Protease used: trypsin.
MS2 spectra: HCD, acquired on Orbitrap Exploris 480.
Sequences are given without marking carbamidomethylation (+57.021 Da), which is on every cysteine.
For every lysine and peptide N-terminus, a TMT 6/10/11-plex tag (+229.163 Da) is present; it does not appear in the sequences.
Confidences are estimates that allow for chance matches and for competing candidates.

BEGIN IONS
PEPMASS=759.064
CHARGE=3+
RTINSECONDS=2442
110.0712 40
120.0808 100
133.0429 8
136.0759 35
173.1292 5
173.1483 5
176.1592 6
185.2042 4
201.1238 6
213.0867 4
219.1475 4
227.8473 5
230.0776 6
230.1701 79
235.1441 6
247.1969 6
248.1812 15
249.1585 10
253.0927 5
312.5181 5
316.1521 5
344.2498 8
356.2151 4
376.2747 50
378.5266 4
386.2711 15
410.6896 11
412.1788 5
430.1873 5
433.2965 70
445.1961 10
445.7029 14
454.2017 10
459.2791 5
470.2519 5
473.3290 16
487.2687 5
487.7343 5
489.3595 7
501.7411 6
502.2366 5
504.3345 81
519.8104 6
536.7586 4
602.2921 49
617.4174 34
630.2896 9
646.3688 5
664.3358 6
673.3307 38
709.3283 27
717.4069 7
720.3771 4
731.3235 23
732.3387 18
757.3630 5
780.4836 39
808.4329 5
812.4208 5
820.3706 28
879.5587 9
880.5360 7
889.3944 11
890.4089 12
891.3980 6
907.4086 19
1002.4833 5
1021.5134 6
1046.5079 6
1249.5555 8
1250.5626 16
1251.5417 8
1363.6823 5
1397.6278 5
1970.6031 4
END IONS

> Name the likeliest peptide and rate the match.
GEADAM(+15.99)SLDGGFVYIAGK
Assignment confidence: almost certain
Also possible: none

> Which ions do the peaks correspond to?
- imm(F), 120.0808
- imm(Y), 136.0759
- internal SL-CO, 173.1292
- internal SL, 201.1238
- internal DGG, 230.0776
- intact tag, 230.1701
- internal SLD, 316.1521
- y1, 376.2747
- y2, 433.2965
- a3, 459.2791
- b3, 487.2687
- y3, 504.3345
- b4, 602.2921
- y4, 617.4174
- b5, 673.3307
- y5, 780.4836
- b6, 820.3706
- y6, 879.5587
- b7-H2O, 889.3944
- b7, 907.4086
- b8-H2O, 1002.4833
- b11, 1249.5555

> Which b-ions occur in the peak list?
b3, b4, b5, b6, b7 and b11.